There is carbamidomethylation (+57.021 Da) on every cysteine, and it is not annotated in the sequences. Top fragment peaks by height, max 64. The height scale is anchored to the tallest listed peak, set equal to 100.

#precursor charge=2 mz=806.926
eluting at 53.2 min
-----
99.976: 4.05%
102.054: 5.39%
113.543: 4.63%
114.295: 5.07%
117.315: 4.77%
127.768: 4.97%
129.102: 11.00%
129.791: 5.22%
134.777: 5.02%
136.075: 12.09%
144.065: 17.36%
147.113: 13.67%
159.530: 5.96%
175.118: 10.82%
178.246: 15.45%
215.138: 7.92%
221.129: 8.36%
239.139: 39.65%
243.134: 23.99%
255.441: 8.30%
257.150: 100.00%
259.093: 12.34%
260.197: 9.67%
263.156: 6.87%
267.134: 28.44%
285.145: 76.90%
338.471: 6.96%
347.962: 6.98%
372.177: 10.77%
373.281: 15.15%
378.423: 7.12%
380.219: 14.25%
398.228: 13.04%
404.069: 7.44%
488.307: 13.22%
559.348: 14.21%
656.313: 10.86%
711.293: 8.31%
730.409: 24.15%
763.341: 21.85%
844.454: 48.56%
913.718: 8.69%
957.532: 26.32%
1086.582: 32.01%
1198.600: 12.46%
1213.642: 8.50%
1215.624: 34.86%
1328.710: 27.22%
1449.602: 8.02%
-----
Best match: (+42.01)-EILEELNGNADLLK (favoured, 70%)
Annotated peaks:
-----
99.976: 4.05% [?]
102.054: 5.39% [immonium E]
113.543: 4.63% [?]
114.295: 5.07% [?]
117.315: 4.77% [?]
127.768: 4.97% [?]
129.102: 11.00% [y1-H2O]
129.791: 5.22% [?]
134.777: 5.02% [?]
136.075: 12.09% [?]
144.065: 17.36% [a1]
147.113: 13.67% [y1]
159.530: 5.96% [?]
175.118: 10.82% [?]
178.246: 15.45% [?]
215.138: 7.92% [int(LE-CO)]
221.129: 8.36% [?]
239.139: 39.65% [?]
243.134: 23.99% [int(LE)]
255.441: 8.30% [?]
257.150: 100.00% [a2]
259.093: 12.34% [int(EE)]
260.197: 9.67% [y2]
263.156: 6.87% [?]
267.134: 28.44% [b2-H2O]
285.145: 76.90% [b2]
338.471: 6.96% [?]
347.962: 6.98% [?]
372.177: 10.77% [int(LEE)]
373.281: 15.15% [y3]
378.423: 7.12% [?]
380.219: 14.25% [b3-H2O]
398.228: 13.04% [b3]
404.069: 7.44% [?]
488.307: 13.22% [y4]
559.348: 14.21% [y5]
656.313: 10.86% [b5]
711.293: 8.31% [?]
730.409: 24.15% [y7]
763.341: 21.85% [?]
844.454: 48.56% [y8]
913.718: 8.69% [?]
957.532: 26.32% [y9]
1086.582: 32.01% [y10]
1198.600: 12.46% [y11-NH3]
1213.642: 8.50% [?]
1215.624: 34.86% [y11]
1328.710: 27.22% [y12]
1449.602: 8.02% [?]
-----

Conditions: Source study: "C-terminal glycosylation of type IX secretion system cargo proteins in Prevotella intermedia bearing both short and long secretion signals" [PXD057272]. The sample derives from Prevotella intermedia ATCC 25611 = DSM 20706. Sample conditions: strain: ATCC 25611; medium: brain-heart infusion and tryptic soy broth with hemin, vitamin K and cysteine; time: 24 h growth. Protein digestion was performed with trypsin. MS used: Orbitrap Fusion Lumos.